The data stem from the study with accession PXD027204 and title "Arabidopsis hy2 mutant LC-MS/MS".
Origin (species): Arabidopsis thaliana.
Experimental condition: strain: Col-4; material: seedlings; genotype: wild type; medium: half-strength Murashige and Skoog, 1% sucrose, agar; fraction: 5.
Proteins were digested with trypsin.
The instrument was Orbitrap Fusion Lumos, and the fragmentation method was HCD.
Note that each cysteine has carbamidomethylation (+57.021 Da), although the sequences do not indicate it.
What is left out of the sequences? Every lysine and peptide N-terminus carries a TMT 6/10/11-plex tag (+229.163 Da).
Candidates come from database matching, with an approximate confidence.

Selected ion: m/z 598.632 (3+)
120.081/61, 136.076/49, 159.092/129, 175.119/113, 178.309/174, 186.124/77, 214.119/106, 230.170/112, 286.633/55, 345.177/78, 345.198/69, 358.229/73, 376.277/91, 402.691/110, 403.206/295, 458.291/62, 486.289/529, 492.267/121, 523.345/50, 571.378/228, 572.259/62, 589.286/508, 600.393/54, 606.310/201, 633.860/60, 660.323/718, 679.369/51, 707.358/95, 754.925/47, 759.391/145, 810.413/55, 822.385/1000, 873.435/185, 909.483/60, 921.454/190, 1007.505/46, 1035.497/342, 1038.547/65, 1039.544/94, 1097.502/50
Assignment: DFNTDVNVAWGNGR (near certain, 99%)
Formula: C75[13C]4H117N22[15N]O25
Calculated monoisotopic mass: 1792.8696 Da
Bond coverage: 11 of 13
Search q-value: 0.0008
Termini: one end was not made by the enzyme
Identified fragments: imm. F at 120.081, imm. W at 159.092, y1 at 175.119, int VN-CO at 186.124, int VN at 214.119, cleaved tag at 230.170, y5-NH3^2+ at 286.633, b1 at 345.198, y4 at 403.206, b2 at 492.267, y5-NH3 at 572.259, y5 at 589.286, b3 at 606.310, y6 at 660.323, b4 at 707.358, y7 at 759.391, b5 at 822.385, y8 at 873.435, b6 at 921.454, a7 at 1007.505, b7 at 1035.497